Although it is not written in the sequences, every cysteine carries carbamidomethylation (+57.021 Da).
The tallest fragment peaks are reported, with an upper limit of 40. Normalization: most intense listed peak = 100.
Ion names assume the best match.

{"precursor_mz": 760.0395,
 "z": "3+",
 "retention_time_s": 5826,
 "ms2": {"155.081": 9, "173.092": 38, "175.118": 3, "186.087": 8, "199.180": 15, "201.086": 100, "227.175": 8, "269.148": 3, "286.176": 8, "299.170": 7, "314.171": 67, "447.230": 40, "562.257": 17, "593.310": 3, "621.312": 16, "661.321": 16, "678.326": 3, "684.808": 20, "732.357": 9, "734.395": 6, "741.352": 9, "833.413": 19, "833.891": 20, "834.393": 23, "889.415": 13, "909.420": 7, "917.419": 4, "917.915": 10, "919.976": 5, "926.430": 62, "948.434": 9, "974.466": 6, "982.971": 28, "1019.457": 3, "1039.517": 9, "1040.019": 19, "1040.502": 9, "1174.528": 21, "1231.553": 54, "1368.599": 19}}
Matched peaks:
175.118: y1
447.230: y4
562.257: y5
661.321: y6
732.357: y7
833.413: y8
948.434: y9
1174.528: y11
1231.553: y12
1368.599: y13
684.808: y13++
741.352: y14++
833.891: y16++
926.430: y18++
982.971: y19++
1039.517: y20++
201.086: b2
314.171: b3
889.415: y17-NH3++
917.419: y18-H2O++
917.915: y18-NH3++
974.466: y19-NH3++
173.092: a2
286.176: a3
155.081: internal-GP
186.087: internal-GQ
199.180: internal-LL-CO
227.175: internal-LL
299.170: internal-LGQ
834.393: y16++ isotope
1040.019: y20++ isotope
Peptide: AELLGQGQLHGPEDTAVDSQGR
Confidence: almost certain
Alternative assignments: n/a
Modifications: none
Molecular formula: C94H152N30O36
Monoisotopic mass: 2277.0986 Da
Mass error: -0.8 ppm
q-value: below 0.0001
Precursor neutral mass: 2277.097 Da

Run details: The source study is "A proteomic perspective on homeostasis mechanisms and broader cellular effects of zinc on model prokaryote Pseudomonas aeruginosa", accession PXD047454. Organism(s): Pseudomonas aeruginosa PAO1. Sample conditions: material: cells; medium: M9 minimal medium; time: 16 h (mid-log phase). Enzyme: trypsin. Instrument used: Q Exactive.